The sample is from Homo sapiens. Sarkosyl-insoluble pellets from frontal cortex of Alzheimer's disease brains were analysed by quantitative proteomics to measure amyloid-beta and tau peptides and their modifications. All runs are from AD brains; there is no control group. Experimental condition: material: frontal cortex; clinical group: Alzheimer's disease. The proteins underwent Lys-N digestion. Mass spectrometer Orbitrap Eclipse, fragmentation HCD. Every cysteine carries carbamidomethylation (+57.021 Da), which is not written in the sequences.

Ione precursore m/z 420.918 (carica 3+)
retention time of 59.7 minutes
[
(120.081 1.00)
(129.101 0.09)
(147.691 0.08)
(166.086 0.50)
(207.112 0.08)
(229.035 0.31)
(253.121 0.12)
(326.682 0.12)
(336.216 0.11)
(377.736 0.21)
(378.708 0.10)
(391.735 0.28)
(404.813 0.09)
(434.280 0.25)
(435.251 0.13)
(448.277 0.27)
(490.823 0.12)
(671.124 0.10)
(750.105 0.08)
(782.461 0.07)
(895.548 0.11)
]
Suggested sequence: KQRQQILLSF
Confidence: 90%
Modifications: none
Molecular formula: C57H97N17O15
Intensity explained: 59%
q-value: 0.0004
Protein: Annexin A11 (ANXA11, P50995)
Organism: Homo sapiens
Stretches of unproven order: K1-I6
Peak identities:
166.09: y1+
253.12: y2+
782.46: b6+
391.74: b6++
895.55: b7+
448.28: b7++
120.08: b2-H2O++
326.68: b5-NH3++